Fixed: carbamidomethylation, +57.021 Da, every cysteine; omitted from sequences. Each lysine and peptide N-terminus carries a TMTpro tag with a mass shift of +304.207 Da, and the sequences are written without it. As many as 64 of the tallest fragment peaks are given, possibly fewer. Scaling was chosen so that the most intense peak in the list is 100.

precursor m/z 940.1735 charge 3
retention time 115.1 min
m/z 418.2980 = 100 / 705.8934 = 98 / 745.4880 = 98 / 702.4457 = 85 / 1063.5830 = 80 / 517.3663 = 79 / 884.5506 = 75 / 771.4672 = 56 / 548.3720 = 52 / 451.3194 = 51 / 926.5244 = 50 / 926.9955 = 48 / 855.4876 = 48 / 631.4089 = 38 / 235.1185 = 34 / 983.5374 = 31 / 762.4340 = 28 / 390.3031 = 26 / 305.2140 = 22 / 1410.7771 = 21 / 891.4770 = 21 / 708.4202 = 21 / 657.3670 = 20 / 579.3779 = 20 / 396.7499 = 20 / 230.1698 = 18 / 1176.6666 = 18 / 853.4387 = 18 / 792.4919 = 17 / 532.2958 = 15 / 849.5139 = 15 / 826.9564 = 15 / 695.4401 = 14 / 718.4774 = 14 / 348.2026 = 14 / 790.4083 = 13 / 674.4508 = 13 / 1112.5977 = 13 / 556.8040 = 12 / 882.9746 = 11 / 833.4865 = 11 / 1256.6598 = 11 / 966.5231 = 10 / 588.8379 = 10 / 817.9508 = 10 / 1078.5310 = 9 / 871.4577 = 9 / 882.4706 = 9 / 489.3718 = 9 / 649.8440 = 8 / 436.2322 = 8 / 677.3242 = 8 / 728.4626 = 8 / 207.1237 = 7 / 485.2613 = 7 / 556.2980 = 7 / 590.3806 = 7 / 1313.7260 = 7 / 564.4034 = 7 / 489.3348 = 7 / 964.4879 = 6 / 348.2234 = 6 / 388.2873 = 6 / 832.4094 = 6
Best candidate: HTDNVIQWLNAM[Oxidation]DEIGLPK [90%]
Chemical formula: C113[13C]14H202N28[15N]4O37S; Explained intensity: 13%; Source protein: Ras GTPase-activating-like protein IQGAP1 (IQGAP1, P46940); Measured neutral mass: 2817.499 Da; Residues the ladder does not order: H1-V5, I6-Q7, L9-I15, G16-L17
Marked peaks:
m/z 418.2980 = 100 [n/a] / 705.8934 = 98 [n/a] / 745.4880 = 98 [n/a] / 702.4457 = 85 [n/a] / 1063.5830 = 80 [n/a] / 517.3663 = 79 [n/a] / 884.5506 = 75 [n/a] / 771.4672 = 56 [n/a] / 548.3720 = 52 [y2] / 451.3194 = 51 [y1] / 926.5244 = 50 [n/a] / 926.9955 = 48 [n/a] / 855.4876 = 48 [n/a] / 631.4089 = 38 [n/a] / 235.1185 = 34 [n/a] / 983.5374 = 31 [n/a] / 762.4340 = 28 [n/a] / 390.3031 = 26 [n/a] / 305.2140 = 22 [intact tag] / 1410.7771 = 21 [n/a] / 891.4770 = 21 [n/a] / 708.4202 = 21 [n/a] / 657.3670 = 20 [n/a] / 579.3779 = 20 [n/a] / 396.7499 = 20 [n/a] / 230.1698 = 18 [n/a] / 1176.6666 = 18 [n/a] / 853.4387 = 18 [n/a] / 792.4919 = 17 [n/a] / 532.2958 = 15 [n/a] / 849.5139 = 15 [n/a] / 826.9564 = 15 [n/a] / 695.4401 = 14 [n/a] / 718.4774 = 14 [y4] / 348.2026 = 14 [n/a] / 790.4083 = 13 [b11-NH3++] / 674.4508 = 13 [n/a] / 1112.5977 = 13 [b7] / 556.8040 = 12 [b7++] / 882.9746 = 11 [n/a] / 833.4865 = 11 [n/a] / 1256.6598 = 11 [n/a] / 966.5231 = 10 [b6-H2O] / 588.8379 = 10 [n/a] / 817.9508 = 10 [n/a] / 1078.5310 = 9 [n/a] / 871.4577 = 9 [b5] / 882.4706 = 9 [n/a] / 489.3718 = 9 [n/a] / 649.8440 = 8 [b8++] / 436.2322 = 8 [b5++] / 677.3242 = 8 [n/a] / 728.4626 = 8 [n/a] / 207.1237 = 7 [n/a] / 485.2613 = 7 [n/a] / 556.2980 = 7 [n/a] / 590.3806 = 7 [n/a] / 1313.7260 = 7 [n/a] / 564.4034 = 7 [n/a] / 489.3348 = 7 [n/a] / 964.4879 = 6 [n/a] / 348.2234 = 6 [n/a] / 388.2873 = 6 [n/a] / 832.4094 = 6 [n/a]

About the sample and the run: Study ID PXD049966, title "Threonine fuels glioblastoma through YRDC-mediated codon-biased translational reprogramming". Sample: Homo sapiens. Experimental condition: strain: GSC456; material: glioblastoma stem cells; health: glioblastoma; fraction: 04. Protease for the digest: trypsin. MS2 spectra: HCD, acquired on Orbitrap Fusion Lumos.